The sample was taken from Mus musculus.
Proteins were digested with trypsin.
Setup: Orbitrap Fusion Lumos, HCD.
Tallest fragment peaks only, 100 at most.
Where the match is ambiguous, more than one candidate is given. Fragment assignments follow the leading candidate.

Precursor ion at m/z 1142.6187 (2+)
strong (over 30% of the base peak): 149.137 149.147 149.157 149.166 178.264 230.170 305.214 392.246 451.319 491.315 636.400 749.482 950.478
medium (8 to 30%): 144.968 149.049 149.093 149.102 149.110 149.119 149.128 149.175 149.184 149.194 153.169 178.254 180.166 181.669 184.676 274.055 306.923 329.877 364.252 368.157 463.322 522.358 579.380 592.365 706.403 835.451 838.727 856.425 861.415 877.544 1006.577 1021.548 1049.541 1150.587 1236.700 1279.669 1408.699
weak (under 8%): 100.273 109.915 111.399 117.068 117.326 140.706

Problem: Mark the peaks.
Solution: 451.319 y1 +K(+304.21), 522.358 y2 +A, 579.380 y3 +G, 636.400 y4 +G, 749.482 y5 +L, 877.544 y6 +Q, 1006.577 y7 +E, 392.246 b1 +(+304.21)-S, 491.315 b2 +V, 592.365 b3 +T, 706.403 b4 +N, 835.451 b5 +E, 950.478 b6 +D, 1049.541 b7 +V, 1150.587 b8 +T, 364.252 a1, 463.322 a2, 1021.548 a7, 305.214 intact tag

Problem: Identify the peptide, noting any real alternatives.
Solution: (+304.21)-SVTNEDVTQEQLGGAK(+304.21) (99%)